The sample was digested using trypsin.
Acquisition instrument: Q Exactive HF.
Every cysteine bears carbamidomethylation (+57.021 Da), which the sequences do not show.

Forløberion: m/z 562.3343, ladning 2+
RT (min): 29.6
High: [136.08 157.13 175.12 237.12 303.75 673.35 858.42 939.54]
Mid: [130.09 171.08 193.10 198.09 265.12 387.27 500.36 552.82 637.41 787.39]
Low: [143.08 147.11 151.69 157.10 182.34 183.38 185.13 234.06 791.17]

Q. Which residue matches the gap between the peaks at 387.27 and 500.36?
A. Difference 113.09, in line with leucine or isoleucine (L/I) (residue mass 113.08).

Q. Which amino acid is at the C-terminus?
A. Arginine, R.

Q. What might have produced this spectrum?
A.
1) AISSQHLIVR, very strong, 99%

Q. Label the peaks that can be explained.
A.
157.13 → a2
939.54 → y8
175.12 → y1
500.36 → y4
637.41 → y5
387.27 → y3
185.13 → b2